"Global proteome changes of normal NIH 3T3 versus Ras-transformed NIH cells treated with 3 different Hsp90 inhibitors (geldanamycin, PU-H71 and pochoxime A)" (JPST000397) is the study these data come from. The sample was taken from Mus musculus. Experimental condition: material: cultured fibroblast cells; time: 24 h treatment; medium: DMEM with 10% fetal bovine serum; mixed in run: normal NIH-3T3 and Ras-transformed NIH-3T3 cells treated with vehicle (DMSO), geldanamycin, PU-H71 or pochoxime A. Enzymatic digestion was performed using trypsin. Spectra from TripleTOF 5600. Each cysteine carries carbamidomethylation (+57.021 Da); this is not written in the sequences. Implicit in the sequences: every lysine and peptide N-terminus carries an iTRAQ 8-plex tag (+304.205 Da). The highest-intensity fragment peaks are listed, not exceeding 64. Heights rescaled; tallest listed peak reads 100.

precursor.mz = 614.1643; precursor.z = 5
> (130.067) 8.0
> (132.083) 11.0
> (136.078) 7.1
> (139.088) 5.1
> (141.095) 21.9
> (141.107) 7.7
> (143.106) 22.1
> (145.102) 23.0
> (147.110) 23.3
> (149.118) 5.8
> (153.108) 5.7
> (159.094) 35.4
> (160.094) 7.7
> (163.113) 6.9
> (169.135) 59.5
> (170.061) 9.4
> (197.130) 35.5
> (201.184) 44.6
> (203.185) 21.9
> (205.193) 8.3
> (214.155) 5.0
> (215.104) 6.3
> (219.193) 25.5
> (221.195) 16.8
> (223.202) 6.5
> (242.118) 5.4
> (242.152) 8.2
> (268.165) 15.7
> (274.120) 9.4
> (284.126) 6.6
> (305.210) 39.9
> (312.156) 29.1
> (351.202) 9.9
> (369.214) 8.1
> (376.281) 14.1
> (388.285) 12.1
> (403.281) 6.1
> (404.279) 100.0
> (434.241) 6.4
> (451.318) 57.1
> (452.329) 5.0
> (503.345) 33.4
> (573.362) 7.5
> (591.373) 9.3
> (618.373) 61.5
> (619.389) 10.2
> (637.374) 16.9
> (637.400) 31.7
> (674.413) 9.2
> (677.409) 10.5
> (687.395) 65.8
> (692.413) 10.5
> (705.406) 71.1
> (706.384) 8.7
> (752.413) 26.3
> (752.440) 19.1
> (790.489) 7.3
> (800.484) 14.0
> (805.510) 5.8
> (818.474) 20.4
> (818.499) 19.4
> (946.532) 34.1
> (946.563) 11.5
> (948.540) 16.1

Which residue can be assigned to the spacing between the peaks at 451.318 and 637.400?
Gap: 186.082 | Match: tryptophan (W) | Residue mass: 186.079

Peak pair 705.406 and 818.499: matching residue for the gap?
Difference 113.093, in line with leucine or isoleucine (L/I) (residue mass 113.084).

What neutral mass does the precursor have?
Subtract 1.00728 from the m/z and multiply the result by 5: 3065.785 Da.

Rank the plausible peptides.
1. VVDSLQLTGTKPVATPVDWK 0.99

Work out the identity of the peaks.
451.318  y1
637.400  y2
752.413  y3
948.540  y5
404.279  b1
503.345  b2
618.373  b3
705.406  b4
818.499  b5
946.563  b6
619.389  y2-H2O
687.395  b4-H2O
800.484  b5-H2O
376.281  a1
677.409  a4
790.489  a5
215.104  internal VD
268.165  internal PVA
312.156  internal PVD
369.214  internal PVAT
573.362  internal GTK-H2O
591.373  internal GTK
159.094  imm(W)
305.210  tag ion

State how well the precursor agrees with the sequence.
m/z (calc) = 614.1651; error = -1.4 ppm.